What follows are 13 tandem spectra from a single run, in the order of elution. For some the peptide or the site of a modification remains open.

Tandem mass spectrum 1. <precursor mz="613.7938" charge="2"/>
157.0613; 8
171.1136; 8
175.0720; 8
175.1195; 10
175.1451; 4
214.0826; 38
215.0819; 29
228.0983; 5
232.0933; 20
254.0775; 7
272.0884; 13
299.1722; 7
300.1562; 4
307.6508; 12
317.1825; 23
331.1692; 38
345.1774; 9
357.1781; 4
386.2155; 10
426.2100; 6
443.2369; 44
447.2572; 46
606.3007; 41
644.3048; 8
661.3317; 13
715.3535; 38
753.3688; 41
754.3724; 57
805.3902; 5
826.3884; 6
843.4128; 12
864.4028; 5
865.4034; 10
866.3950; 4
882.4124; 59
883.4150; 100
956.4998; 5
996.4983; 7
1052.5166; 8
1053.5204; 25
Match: SSGIEFYGPNR - 0.99
Peak assignments:
157.0613; 8 b(2)-H2O
171.1136; 8 n/a
175.0720; 8 b(2)
175.1195; 10 y(1)
175.1451; 4 n/a
214.0826; 38 b(3)-H2O
215.0819; 29 n/a
228.0983; 5 n/a
232.0933; 20 b(3)
254.0775; 7 n/a
272.0884; 13 n/a
299.1722; 7 n/a
300.1562; 4 int. GIE
307.6508; 12 n/a
317.1825; 23 a(4)
331.1692; 38 n/a
345.1774; 9 b(4)
357.1781; 4 n/a
386.2155; 10 y(3)
426.2100; 6 y(4)-NH3
443.2369; 44 y(4)
447.2572; 46 n/a
606.3007; 41 y(5)
644.3048; 8 n/a
661.3317; 13 n/a
715.3535; 38 n/a
753.3688; 41 y(6)
754.3724; 57 n/a
805.3902; 5 n/a
826.3884; 6 n/a
843.4128; 12 n/a
864.4028; 5 y(7)-H2O
865.4034; 10 n/a
866.3950; 4 n/a
882.4124; 59 y(7)
883.4150; 100 n/a
956.4998; 5 n/a
996.4983; 7 n/a
1052.5166; 8 y(9)
1053.5204; 25 n/a

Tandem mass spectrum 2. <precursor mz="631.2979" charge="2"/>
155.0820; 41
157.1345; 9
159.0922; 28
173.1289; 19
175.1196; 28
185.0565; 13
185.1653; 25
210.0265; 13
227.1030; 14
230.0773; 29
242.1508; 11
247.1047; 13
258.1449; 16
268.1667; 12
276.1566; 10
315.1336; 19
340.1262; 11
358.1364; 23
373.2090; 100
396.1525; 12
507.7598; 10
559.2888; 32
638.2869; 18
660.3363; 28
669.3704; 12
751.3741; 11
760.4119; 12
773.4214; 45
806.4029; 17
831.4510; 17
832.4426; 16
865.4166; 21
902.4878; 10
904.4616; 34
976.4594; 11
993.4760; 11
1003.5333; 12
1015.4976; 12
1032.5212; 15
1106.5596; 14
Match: N(+0.98)NQMLTWPEK - 0.50; or NN(+0.98)QMLTWPEK - 0.50
Positional isomers that this scan does not fully resolve.
Peak assignments (first sequence):
155.0820; 41 n/a
157.1345; 9 n/a
159.0922; 28 W immonium
173.1289; 19 n/a
175.1196; 28 n/a
185.0565; 13 n/a
185.1653; 25 n/a
210.0265; 13 n/a
227.1030; 14 int. PE
230.0773; 29 b(2)
242.1508; 11 n/a
247.1047; 13 n/a
258.1449; 16 y(2)-H2O
268.1667; 12 n/a
276.1566; 10 y(2)
315.1336; 19 n/a
340.1262; 11 b(3)-H2O
358.1364; 23 b(3)
373.2090; 100 y(3)
396.1525; 12 n/a
507.7598; 10 y(8)-H2O^2
559.2888; 32 y(4)
638.2869; 18 n/a
660.3363; 28 y(5)
669.3704; 12 n/a
751.3741; 11 n/a
760.4119; 12 n/a
773.4214; 45 y(6)
806.4029; 17 n/a
831.4510; 17 n/a
832.4426; 16 n/a
865.4166; 21 n/a
902.4878; 10 n/a
904.4616; 34 y(7)
976.4594; 11 n/a
993.4760; 11 n/a
1003.5333; 12 n/a
1015.4976; 12 y(8)-NH3
1032.5212; 15 y(8)
1106.5596; 14 n/a

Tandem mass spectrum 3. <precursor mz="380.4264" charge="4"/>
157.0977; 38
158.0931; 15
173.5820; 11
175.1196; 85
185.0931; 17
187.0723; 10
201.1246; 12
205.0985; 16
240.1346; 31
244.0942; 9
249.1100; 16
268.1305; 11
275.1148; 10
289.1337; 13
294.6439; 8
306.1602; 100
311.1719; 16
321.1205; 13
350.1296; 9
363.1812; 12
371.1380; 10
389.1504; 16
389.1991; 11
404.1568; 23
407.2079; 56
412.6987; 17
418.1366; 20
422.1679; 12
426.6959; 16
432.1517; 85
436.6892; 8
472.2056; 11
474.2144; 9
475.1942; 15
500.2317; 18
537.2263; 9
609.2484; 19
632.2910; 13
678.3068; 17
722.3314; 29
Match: SPTGEIIFGGETMR with an aluminium ion in place of three protons (+23.958 Da) (unlocalised) - 0.40
Peak assignments:
157.0977; 38 a(2)
158.0931; 15 y(1)-NH3
173.5820; 11 n/a
175.1196; 85 y(1)
185.0931; 17 b(2)
187.0723; 10 int. GE
201.1246; 12 n/a
205.0985; 16 int. FG
240.1346; 31 n/a
244.0942; 9 int. GGE
249.1100; 16 n/a
268.1305; 11 b(3)-H2O
275.1148; 10 n/a
289.1337; 13 y(2)-NH3
294.6439; 8 n/a
306.1602; 100 y(2)
311.1719; 16 n/a
321.1205; 13 n/a
350.1296; 9 n/a
363.1812; 12 n/a
371.1380; 10 n/a
389.1504; 16 n/a
389.1991; 11 y(3)-H2O
404.1568; 23 n/a
407.2079; 56 y(3)
412.6987; 17 n/a
418.1366; 20 n/a
422.1679; 12 n/a
426.6959; 16 n/a
432.1517; 85 n/a
436.6892; 8 n/a
472.2056; 11 n/a
474.2144; 9 n/a
475.1942; 15 n/a
500.2317; 18 n/a
537.2263; 9 n/a
609.2484; 19 b(6)
632.2910; 13 n/a
678.3068; 17 n/a
722.3314; 29 b(7)

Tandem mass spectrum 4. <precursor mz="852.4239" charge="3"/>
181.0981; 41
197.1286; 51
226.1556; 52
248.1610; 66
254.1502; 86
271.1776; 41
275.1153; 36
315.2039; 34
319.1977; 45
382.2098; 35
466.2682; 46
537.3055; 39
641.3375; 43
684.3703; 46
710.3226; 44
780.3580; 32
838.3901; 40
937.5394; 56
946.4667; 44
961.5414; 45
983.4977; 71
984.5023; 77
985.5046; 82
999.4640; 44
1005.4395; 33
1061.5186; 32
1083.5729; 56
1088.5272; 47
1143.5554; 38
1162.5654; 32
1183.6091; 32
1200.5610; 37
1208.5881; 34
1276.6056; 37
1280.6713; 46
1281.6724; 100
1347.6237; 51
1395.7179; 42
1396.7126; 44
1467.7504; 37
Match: GPVQNLDDHLAN(+0.98)PTVNNAFAFATK - 0.40; or GPVQN(+0.98)LDDHLANPTVNNAFAFATK - 0.40
Positional isomers that this scan does not fully resolve.
Peak assignments (first sequence):
181.0981; 41 n/a
197.1286; 51 n/a
226.1556; 52 a(3)
248.1610; 66 y(2)
254.1502; 86 b(3)
271.1776; 41 n/a
275.1153; 36 n/a
315.2039; 34 n/a
319.1977; 45 y(3)
382.2098; 35 b(4)
466.2682; 46 y(4)
537.3055; 39 y(5)
641.3375; 43 n/a
684.3703; 46 y(6)
710.3226; 44 n/a
780.3580; 32 n/a
838.3901; 40 n/a
937.5394; 56 n/a
946.4667; 44 n/a
961.5414; 45 n/a
983.4977; 71 y(9)
984.5023; 77 y(9) 13C
985.5046; 82 y(9) 13C2
999.4640; 44 n/a
1005.4395; 33 n/a
1061.5186; 32 n/a
1083.5729; 56 n/a
1088.5272; 47 n/a
1143.5554; 38 b(11)-NH3
1162.5654; 32 n/a
1183.6091; 32 y(11)
1200.5610; 37 n/a
1208.5881; 34 n/a
1276.6056; 37 n/a
1280.6713; 46 y(12)
1281.6724; 100 n/a
1347.6237; 51 n/a
1395.7179; 42 n/a
1396.7126; 44 n/a
1467.7504; 37 n/a

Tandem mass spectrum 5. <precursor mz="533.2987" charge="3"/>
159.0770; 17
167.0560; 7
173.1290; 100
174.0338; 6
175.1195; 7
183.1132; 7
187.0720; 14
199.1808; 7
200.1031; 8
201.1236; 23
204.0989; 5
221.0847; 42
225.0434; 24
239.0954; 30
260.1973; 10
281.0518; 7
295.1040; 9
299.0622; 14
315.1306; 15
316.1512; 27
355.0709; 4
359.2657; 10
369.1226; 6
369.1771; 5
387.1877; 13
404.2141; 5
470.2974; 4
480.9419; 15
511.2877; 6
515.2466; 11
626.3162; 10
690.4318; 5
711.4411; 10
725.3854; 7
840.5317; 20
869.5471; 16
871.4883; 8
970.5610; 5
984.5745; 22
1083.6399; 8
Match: SLDAQVDKISAE(-18.01)VLK - 0.75; or SLDAQVDKIS(-18.01)AEVLK - 0.10
Positional isomers that this scan does not fully resolve.
Peak assignments (first sequence):
159.0770; 17 int. SA
167.0560; 7 n/a
173.1290; 100 a(2)
174.0338; 6 n/a
175.1195; 7 n/a
183.1132; 7 b(2)-H2O
187.0720; 14 int. DA
199.1808; 7 n/a
200.1031; 8 int. AQ
201.1236; 23 b(2)
204.0989; 5 n/a
221.0847; 42 n/a
225.0434; 24 n/a
239.0954; 30 n/a
260.1973; 10 y(2)
281.0518; 7 n/a
295.1040; 9 n/a
299.0622; 14 n/a
315.1306; 15 int. DAQ
316.1512; 27 b(3)
355.0709; 4 n/a
359.2657; 10 y(3)
369.1226; 6 n/a
369.1771; 5 b(4)-H2O
387.1877; 13 b(4)
404.2141; 5 n/a
470.2974; 4 y(4)
480.9419; 15 n/a
511.2877; 6 n/a
515.2466; 11 b(5)
626.3162; 10 n/a
690.4318; 5 n/a
711.4411; 10 n/a
725.3854; 7 n/a
840.5317; 20 n/a
869.5471; 16 y(8)
871.4883; 8 n/a
970.5610; 5 n/a
984.5745; 22 y(9)
1083.6399; 8 y(10)

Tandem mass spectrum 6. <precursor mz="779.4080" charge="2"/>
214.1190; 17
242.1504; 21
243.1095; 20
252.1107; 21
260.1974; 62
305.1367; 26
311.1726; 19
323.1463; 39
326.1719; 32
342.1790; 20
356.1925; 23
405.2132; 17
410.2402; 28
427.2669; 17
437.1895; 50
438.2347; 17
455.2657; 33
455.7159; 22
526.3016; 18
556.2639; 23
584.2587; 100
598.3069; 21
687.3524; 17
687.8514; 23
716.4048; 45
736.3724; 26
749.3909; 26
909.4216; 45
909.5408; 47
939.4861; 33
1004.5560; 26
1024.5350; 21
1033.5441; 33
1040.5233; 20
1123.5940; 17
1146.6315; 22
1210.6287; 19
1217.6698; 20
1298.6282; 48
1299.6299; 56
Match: ALYGLTDAAALTDLK and a sodium ion in place of a proton (+21.982 Da), position not fixed by the fragments - 0.40
Peak assignments:
214.1190; 17 n/a
242.1504; 21 n/a
243.1095; 20 n/a
252.1107; 21 n/a
260.1974; 62 y(2)
305.1367; 26 n/a
311.1726; 19 n/a
323.1463; 39 n/a
326.1719; 32 n/a
342.1790; 20 n/a
356.1925; 23 n/a
405.2132; 17 b(4)
410.2402; 28 n/a
427.2669; 17 n/a
437.1895; 50 n/a
438.2347; 17 n/a
455.2657; 33 n/a
455.7159; 22 n/a
526.3016; 18 n/a
556.2639; 23 n/a
584.2587; 100 n/a
598.3069; 21 n/a
687.3524; 17 y(13)^2
687.8514; 23 y(13)^2 13C
716.4048; 45 n/a
736.3724; 26 n/a
749.3909; 26 n/a
909.4216; 45 n/a
909.5408; 47 n/a
939.4861; 33 y(9)
1004.5560; 26 n/a
1024.5350; 21 n/a
1033.5441; 33 n/a
1040.5233; 20 y(10)
1123.5940; 17 n/a
1146.6315; 22 n/a
1210.6287; 19 y(12)
1217.6698; 20 n/a
1298.6282; 48 b(13)
1299.6299; 56 b(13) 13C

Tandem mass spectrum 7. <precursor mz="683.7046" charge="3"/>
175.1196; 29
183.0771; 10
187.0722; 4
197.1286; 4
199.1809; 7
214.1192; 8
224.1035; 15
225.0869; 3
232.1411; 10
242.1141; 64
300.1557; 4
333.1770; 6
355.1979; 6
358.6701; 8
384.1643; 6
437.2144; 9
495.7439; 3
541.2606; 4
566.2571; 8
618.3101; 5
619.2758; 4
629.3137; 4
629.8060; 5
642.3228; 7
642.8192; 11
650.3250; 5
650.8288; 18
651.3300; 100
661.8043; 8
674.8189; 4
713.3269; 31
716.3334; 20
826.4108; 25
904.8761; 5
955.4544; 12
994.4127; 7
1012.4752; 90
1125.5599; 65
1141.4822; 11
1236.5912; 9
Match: unassigned

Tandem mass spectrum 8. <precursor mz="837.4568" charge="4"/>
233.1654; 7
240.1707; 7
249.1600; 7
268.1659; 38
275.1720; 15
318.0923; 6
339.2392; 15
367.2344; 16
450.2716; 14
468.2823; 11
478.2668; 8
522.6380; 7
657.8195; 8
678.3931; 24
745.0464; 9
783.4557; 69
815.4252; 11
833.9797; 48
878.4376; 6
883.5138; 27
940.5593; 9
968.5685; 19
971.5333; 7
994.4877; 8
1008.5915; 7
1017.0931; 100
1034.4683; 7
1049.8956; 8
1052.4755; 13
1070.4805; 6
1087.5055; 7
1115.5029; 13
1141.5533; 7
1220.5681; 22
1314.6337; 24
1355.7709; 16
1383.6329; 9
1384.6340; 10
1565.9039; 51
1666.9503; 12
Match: AKPSKVN(-17.03)SDFQEPGLVTPLGTLLRPLNSEAGK - 0.25; or AKPSKVNSDFQ(-17.03)EPGLVTPLGTLLRPLNSEAGK - 0.10
Positional isomers that this scan does not fully resolve.
Peak assignments (first sequence):
233.1654; 7 n/a
240.1707; 7 n/a
249.1600; 7 n/a
268.1659; 38 int. PGL
275.1720; 15 y(3)
318.0923; 6 n/a
339.2392; 15 n/a
367.2344; 16 int. PGLV
450.2716; 14 n/a
468.2823; 11 int. PGLVT
478.2668; 8 n/a
522.6380; 7 y(15)^3
657.8195; 8 b(12)^2
678.3931; 24 y(13)^2
745.0464; 9 n/a
783.4557; 69 y(15)^2
815.4252; 11 y(8)
833.9797; 48 y(16)^2
878.4376; 6 n/a
883.5138; 27 y(17)^2
940.5593; 9 n/a
968.5685; 19 y(19)^2
971.5333; 7 y(9)
994.4877; 8 n/a
1008.5915; 7 n/a
1017.0931; 100 y(20)^2
1034.4683; 7 n/a
1049.8956; 8 y(30)^3
1052.4755; 13 n/a
1070.4805; 6 n/a
1087.5055; 7 n/a
1115.5029; 13 n/a
1141.5533; 7 n/a
1220.5681; 22 n/a
1314.6337; 24 b(12)
1355.7709; 16 y(13)
1383.6329; 9 n/a
1384.6340; 10 n/a
1565.9039; 51 y(15)
1666.9503; 12 y(16)

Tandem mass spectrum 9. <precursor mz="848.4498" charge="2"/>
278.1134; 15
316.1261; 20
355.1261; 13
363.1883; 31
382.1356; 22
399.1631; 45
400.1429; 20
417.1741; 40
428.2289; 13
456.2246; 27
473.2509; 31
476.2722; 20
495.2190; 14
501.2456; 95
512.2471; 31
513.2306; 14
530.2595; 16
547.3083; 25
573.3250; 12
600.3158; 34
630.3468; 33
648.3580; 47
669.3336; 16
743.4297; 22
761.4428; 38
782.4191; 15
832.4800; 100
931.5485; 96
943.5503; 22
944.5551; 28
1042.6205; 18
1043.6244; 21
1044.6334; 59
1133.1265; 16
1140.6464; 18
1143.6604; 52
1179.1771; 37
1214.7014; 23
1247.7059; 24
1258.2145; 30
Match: VAMM(+15.99)GFVSILGPELSK isolated at M+1 - 0.65; or VAM(+15.99)MGFVSILGPELSK isolated at M+1 - 0.25
Positional isomers that this scan does not fully resolve.
Peak assignments (first sequence):
278.1134; 15 n/a
316.1261; 20 n/a
355.1261; 13 n/a
363.1883; 31 n/a
382.1356; 22 n/a
399.1631; 45 n/a
400.1429; 20 n/a
417.1741; 40 n/a
428.2289; 13 n/a
456.2246; 27 n/a
473.2509; 31 n/a
476.2722; 20 y(4)
495.2190; 14 n/a
501.2456; 95 n/a
512.2471; 31 n/a
513.2306; 14 n/a
530.2595; 16 n/a
547.3083; 25 n/a
573.3250; 12 y(5)
600.3158; 34 n/a
630.3468; 33 y(6)
648.3580; 47 n/a
669.3336; 16 n/a
743.4297; 22 y(7)
761.4428; 38 n/a
782.4191; 15 n/a
832.4800; 100 n/a
931.5485; 96 n/a
943.5503; 22 y(9)
944.5551; 28 y(9) 13C
1042.6205; 18 y(10)
1043.6244; 21 y(10) 13C
1044.6334; 59 n/a
1133.1265; 16 n/a
1140.6464; 18 n/a
1143.6604; 52 n/a
1179.1771; 37 n/a
1214.7014; 23 n/a
1247.7059; 24 n/a
1258.2145; 30 n/a

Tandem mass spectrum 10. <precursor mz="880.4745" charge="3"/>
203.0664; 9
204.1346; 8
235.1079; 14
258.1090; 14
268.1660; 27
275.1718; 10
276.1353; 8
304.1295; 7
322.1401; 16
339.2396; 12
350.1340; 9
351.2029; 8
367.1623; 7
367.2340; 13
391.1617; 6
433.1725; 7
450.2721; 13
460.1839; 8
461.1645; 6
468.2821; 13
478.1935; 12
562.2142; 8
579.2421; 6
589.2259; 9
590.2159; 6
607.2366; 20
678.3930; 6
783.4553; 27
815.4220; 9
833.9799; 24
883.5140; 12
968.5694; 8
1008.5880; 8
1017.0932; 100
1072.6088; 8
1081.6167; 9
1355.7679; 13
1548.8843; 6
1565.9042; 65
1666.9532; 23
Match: SDFQEPGLVTPLGTLLRPLNSEAGK - 0.99
Peak assignments:
203.0664; 9 b(2)
204.1346; 8 y(2)
235.1079; 14 n/a
258.1090; 14 int. QE
268.1660; 27 int. PGL
275.1718; 10 y(3)
276.1353; 8 int. FQ
304.1295; 7 n/a
322.1401; 16 a(3)
339.2396; 12 n/a
350.1340; 9 b(3)
351.2029; 8 n/a
367.1623; 7 n/a
367.2340; 13 int. PGLV
391.1617; 6 int. DFQ
433.1725; 7 n/a
450.2721; 13 n/a
460.1839; 8 b(4)-H2O
461.1645; 6 b(4)-NH3
468.2821; 13 int. PGLVT
478.1935; 12 b(4)
562.2142; 8 n/a
579.2421; 6 a(5)
589.2259; 9 b(5)-H2O
590.2159; 6 b(5)-NH3
607.2366; 20 b(5)
678.3930; 6 y(13)^2
783.4553; 27 y(15)^2
815.4220; 9 y(8)
833.9799; 24 y(16)^2
883.5140; 12 y(17)^2
968.5694; 8 y(19)^2
1008.5880; 8 y(20)-NH3^2
1017.0932; 100 y(20)^2
1072.6088; 8 y(21)-H2O^2
1081.6167; 9 y(21)^2
1355.7679; 13 y(13)
1548.8843; 6 y(15)-NH3
1565.9042; 65 y(15)
1666.9532; 23 y(16)

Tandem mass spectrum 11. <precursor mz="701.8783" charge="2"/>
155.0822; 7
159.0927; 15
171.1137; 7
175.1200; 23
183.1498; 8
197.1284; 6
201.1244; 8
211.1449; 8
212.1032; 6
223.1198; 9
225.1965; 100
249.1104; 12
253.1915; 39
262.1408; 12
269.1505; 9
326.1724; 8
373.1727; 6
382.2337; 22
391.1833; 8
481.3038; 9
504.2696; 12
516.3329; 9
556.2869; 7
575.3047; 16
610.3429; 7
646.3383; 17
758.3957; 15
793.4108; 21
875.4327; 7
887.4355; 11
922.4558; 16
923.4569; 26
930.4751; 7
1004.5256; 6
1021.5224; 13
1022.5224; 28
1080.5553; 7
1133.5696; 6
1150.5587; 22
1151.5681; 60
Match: (+26.02)-LLEVEFAALEDK - 0.85
Peak assignments:
155.0822; 7 n/a
159.0927; 15 n/a
171.1137; 7 n/a
175.1200; 23 n/a
183.1498; 8 n/a
197.1284; 6 n/a
201.1244; 8 n/a
211.1449; 8 n/a
212.1032; 6 n/a
223.1198; 9 n/a
225.1965; 100 a(2)
249.1104; 12 n/a
253.1915; 39 b(2)
262.1408; 12 y(2)
269.1505; 9 n/a
326.1724; 8 n/a
373.1727; 6 y(3)-H2O
382.2337; 22 b(3)
391.1833; 8 y(3)
481.3038; 9 b(4)
504.2696; 12 y(4)
516.3329; 9 n/a
556.2869; 7 n/a
575.3047; 16 y(5)
610.3429; 7 b(5)
646.3383; 17 y(6)
758.3957; 15 n/a
793.4108; 21 y(7)
875.4327; 7 n/a
887.4355; 11 n/a
922.4558; 16 y(8)
923.4569; 26 n/a
930.4751; 7 n/a
1004.5256; 6 n/a
1021.5224; 13 y(9)
1022.5224; 28 n/a
1080.5553; 7 n/a
1133.5696; 6 n/a
1150.5587; 22 y(10)
1151.5681; 60 n/a

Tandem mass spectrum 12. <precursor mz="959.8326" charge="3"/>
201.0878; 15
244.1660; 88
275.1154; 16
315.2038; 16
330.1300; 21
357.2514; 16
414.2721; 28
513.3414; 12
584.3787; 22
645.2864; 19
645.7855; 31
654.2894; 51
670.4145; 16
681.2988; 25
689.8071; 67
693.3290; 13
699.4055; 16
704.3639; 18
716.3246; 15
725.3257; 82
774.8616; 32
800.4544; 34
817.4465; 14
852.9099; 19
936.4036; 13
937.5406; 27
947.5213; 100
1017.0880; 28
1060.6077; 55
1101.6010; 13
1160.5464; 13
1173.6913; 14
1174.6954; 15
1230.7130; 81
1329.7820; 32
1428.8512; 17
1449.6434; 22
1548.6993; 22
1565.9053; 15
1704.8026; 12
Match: EAELTNGRW(+31.99)AM(+15.99)AAVVGILFTDAVGLPK - 0.80
Peak assignments:
201.0878; 15 b(2)
244.1660; 88 y(2)
275.1154; 16 n/a
315.2038; 16 n/a
330.1300; 21 b(3)
357.2514; 16 y(3)
414.2721; 28 y(4)
513.3414; 12 y(5)
584.3787; 22 y(6)
645.2864; 19 b(11)-H2O^2
645.7855; 31 n/a
654.2894; 51 b(11)^2
670.4145; 16 n/a
681.2988; 25 b(12)-NH3^2
689.8071; 67 b(12)^2
693.3290; 13 n/a
699.4055; 16 y(7)
704.3639; 18 n/a
716.3246; 15 b(13)-H2O^2
725.3257; 82 b(13)^2
774.8616; 32 b(14)^2
800.4544; 34 y(8)
817.4465; 14 n/a
852.9099; 19 b(16)^2
936.4036; 13 n/a
937.5406; 27 n/a
947.5213; 100 y(9)
1017.0880; 28 n/a
1060.6077; 55 y(10)
1101.6010; 13 y(21)-H2O^2
1160.5464; 13 b(10)
1173.6913; 14 y(11)
1174.6954; 15 y(11) 13C
1230.7130; 81 y(12)
1329.7820; 32 y(13)
1428.8512; 17 y(14)
1449.6434; 22 b(13)
1548.6993; 22 n/a
1565.9053; 15 n/a
1704.8026; 12 b(16)

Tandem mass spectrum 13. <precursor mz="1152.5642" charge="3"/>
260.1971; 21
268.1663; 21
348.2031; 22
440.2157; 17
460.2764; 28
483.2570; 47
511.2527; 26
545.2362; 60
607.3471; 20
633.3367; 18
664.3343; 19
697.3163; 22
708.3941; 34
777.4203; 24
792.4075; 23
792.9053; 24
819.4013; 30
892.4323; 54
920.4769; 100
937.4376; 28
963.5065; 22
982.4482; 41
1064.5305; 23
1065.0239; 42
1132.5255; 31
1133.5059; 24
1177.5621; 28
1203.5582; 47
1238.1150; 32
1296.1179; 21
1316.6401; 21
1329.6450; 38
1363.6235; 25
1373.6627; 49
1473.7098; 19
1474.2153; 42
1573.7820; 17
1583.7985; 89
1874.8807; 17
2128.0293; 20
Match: ANGGPLGEGLDPLHPGGAFDPLGLAD(-18.01)DPDTFAELK - 0.20; or ANGGPLGEGLDPLHPGGAFDPLGLADD(-18.01)PDTFAELK - 0.20
Positional isomers that this scan does not fully resolve.
Peak assignments (first sequence):
260.1971; 21 y(2)
268.1663; 21 int. GPL
348.2031; 22 int. PLH
440.2157; 17 n/a
460.2764; 28 y(4)
483.2570; 47 n/a
511.2527; 26 n/a
545.2362; 60 int. PGGAFD
607.3471; 20 y(5)
633.3367; 18 n/a
664.3343; 19 n/a
697.3163; 22 n/a
708.3941; 34 y(6)
777.4203; 24 n/a
792.4075; 23 y(15)^2
792.9053; 24 y(15)^2 13C
819.4013; 30 n/a
892.4323; 54 n/a
920.4769; 100 y(8)
937.4376; 28 n/a
963.5065; 22 n/a
982.4482; 41 n/a
1064.5305; 23 y(21)^2
1065.0239; 42 y(21)^2 13C
1132.5255; 31 y(10)
1133.5059; 24 n/a
1177.5621; 28 n/a
1203.5582; 47 y(11)
1238.1150; 32 y(24)^2
1296.1179; 21 n/a
1316.6401; 21 y(12)
1329.6450; 38 n/a
1363.6235; 25 n/a
1373.6627; 49 y(13)
1473.7098; 19 y(29)^2
1474.2153; 42 y(29)^2 13C
1573.7820; 17 n/a
1583.7985; 89 y(15)
1874.8807; 17 n/a
2128.0293; 20 y(21)

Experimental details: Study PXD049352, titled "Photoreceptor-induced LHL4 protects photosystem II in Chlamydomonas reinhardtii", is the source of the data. The sample derives from Chlamydomonas reinhardtii. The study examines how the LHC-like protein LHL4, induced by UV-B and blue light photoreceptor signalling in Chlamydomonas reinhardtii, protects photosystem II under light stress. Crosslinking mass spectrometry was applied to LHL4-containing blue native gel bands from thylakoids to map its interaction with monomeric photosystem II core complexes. Cleaved with trypsin. For these measurements the instrument was Orbitrap Exploris 480.